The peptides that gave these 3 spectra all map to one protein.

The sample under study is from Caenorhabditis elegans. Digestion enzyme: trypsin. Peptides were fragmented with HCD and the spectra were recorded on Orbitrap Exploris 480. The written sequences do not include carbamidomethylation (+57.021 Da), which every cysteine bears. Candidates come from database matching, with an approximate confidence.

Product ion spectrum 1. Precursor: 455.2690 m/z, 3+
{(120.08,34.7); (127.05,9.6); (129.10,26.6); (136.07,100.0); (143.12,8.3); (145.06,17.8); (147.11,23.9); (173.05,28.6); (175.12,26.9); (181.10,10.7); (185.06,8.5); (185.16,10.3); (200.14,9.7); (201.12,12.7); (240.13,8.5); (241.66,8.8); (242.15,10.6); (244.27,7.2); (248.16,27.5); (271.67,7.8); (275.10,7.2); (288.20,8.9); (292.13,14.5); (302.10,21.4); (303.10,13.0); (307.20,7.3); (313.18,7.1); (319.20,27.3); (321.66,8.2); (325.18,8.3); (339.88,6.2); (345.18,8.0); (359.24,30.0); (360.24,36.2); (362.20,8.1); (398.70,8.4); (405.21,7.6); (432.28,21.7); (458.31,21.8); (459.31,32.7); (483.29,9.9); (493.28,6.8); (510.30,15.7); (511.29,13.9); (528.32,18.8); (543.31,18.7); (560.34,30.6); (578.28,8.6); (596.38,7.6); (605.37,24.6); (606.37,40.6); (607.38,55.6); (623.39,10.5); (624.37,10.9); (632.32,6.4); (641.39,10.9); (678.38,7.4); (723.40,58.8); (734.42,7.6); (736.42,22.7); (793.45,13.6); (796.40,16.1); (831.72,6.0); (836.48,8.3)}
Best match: QKGTLLYQLATK, very strong, 99%
Matched peaks: [(120.08, "b2-H2O²⁺"), (129.10, "y1-H2O"), (136.07, "immonium Y"), (147.11, "y1"), (240.13, "b2-NH3"), (242.15, "internal QL"), (248.16, "y2"), (271.67, "y5-H2O²⁺"), (292.13, "internal YQ"), (319.20, "y3"), (362.20, "y6²⁺"), (405.21, "internal LYQ"), (432.28, "y4"), (510.30, "b5-H2O"), (511.29, "b5-NH3"), (528.32, "b5"), (543.31, "y5-NH3"), (560.34, "y5"), (623.39, "b6-H2O"), (624.37, "b6-NH3"), (641.39, "b6"), (723.40, "y6"), (836.48, "y7")]

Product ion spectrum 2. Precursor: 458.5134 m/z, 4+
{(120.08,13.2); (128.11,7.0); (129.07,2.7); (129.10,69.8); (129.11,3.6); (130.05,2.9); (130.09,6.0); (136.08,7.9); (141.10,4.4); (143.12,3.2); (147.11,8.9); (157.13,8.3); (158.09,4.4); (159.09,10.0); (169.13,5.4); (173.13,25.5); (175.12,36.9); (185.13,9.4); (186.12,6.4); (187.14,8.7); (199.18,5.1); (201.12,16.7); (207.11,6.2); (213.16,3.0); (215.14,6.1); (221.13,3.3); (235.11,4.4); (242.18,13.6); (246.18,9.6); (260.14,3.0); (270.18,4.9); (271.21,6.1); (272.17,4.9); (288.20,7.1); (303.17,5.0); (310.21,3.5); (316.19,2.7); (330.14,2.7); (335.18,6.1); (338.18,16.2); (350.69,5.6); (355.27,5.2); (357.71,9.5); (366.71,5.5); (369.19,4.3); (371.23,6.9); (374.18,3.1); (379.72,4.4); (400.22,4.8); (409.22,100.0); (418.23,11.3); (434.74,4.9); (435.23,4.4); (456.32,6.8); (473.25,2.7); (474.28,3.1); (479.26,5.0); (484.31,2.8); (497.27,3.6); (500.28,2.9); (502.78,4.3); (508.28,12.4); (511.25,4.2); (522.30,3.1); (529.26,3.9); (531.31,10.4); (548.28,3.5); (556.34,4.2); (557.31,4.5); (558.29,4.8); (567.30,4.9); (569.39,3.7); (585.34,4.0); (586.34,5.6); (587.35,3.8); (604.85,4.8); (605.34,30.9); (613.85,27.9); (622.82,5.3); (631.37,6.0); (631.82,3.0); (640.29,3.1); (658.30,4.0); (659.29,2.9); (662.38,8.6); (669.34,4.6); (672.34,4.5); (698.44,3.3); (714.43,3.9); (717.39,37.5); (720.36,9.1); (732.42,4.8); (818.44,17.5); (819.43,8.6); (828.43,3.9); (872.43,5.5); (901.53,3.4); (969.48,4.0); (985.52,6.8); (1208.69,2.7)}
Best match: LKLTLEEGKVDPVAYR, very strong, 99%
Matched peaks: [(129.11, "immonium R"), (136.08, "immonium Y"), (158.09, "y1-NH3"), (169.13, "b3-H2O²⁺"), (175.12, "y1"), (242.18, "b2"), (303.17, "y5²⁺"), (338.18, "y2"), (355.27, "b3"), (371.23, "b10³⁺"), (400.22, "internal GKVD"), (409.22, "y3"), (456.32, "b4"), (502.78, "y9²⁺"), (508.28, "y4"), (556.34, "b10²⁺"), (558.29, "y10-H2O²⁺"), (567.30, "y10²⁺"), (604.85, "b11-H2O²⁺"), (605.34, "y5"), (613.85, "b11²⁺"), (622.82, "y11-H2O²⁺"), (631.82, "y11²⁺"), (662.38, "b12²⁺"), (698.44, "b6"), (720.36, "y6"), (819.43, "y7"), (1208.69, "b11-H2O")]

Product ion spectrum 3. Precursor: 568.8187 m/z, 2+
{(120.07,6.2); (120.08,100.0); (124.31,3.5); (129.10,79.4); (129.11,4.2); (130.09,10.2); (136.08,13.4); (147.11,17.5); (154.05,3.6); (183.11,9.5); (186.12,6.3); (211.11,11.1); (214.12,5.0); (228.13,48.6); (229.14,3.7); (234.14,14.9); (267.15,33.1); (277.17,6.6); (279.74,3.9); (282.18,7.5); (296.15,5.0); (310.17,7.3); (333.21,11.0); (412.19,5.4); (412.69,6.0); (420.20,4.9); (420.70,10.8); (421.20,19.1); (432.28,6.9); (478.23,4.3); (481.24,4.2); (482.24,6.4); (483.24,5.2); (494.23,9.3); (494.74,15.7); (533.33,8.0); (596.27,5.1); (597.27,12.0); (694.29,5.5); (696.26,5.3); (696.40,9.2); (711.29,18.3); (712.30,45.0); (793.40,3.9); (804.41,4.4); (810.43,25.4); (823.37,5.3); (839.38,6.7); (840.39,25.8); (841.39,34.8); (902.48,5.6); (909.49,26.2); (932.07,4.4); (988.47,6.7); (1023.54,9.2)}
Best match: LNVNYTVVSK, very strong, 99%
Matched peaks: [(129.10, "y1-H2O"), (130.09, "y1-NH3"), (136.08, "immonium Y"), (147.11, "y1"), (211.11, "b2-NH3"), (228.13, "b2"), (234.14, "y2"), (310.17, "b3-NH3"), (333.21, "y3"), (432.28, "y4"), (478.23, "internal VNYT"), (533.33, "y5"), (696.40, "y6"), (793.40, "y7-NH3"), (804.41, "b7"), (810.43, "y7"), (909.49, "y8"), (1023.54, "y9")]

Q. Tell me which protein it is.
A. Probable glutamine--tRNA ligase (qars-1, O62431).

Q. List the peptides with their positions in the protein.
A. QKGTLLYQLATK (46-57), LKLTLEEGKVDPVAYR (410-425), LNVNYTVVSK (493-502).

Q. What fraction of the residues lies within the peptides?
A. The peptides include 38 of the 786 residues of the protein (5%).